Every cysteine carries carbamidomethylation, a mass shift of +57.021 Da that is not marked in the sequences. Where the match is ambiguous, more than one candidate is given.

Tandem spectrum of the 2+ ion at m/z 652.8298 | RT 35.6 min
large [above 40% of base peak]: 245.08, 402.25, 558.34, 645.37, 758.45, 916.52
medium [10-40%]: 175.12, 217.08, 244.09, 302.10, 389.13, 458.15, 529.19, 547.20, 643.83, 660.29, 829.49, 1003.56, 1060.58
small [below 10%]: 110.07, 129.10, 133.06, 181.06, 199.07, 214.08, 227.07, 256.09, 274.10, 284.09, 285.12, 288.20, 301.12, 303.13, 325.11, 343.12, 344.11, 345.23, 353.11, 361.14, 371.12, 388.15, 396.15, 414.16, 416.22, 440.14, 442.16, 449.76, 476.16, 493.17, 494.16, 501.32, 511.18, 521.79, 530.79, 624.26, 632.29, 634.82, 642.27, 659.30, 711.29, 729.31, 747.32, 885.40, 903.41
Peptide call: DQ[Deamidated]GSSALSGVGGIR (99%)
Molecular formula: C52H89N17O22; Precursor error: +6.3 ppm; Share of listed intensity explained: 84%; Neutral mass: 1303.645 Da
Labelled peaks: {"645.37": "y7", "758.45": "y8", "558.34": "y6", "245.08": "b2", "916.52": "y10", "402.25": "y4", "829.49": "y9", "1060.58": "y12", "217.08": "a2", "302.10": "b3", "389.13": "b4", "547.20": "b6", "529.19": "b6-18", "175.12": "y1", "643.83": "precursor-18^2", "1003.56": "y11", "660.29": "b7", "458.15": "b5-18", "642.27": "b7-18", "501.32": "y5", "371.12": "b4-18", "345.23": "y3", "747.32": "b8", "361.14": "a4", "288.20": "y2", "530.79": "y12^2", "227.07": "b2-18", "729.31": "b8-18", "476.16": "b5", "284.09": "b3-18", "521.79": "y12-18^2", "903.41": "b10", "274.10": "a3", "885.40": "b10-18", "449.76": "y10-18^2", "632.29": "a7", "303.13": "GSSA internal"}

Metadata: Organism: Homo sapiens. Proteins were proteolysed with trypsin. Dissociation method: HCD.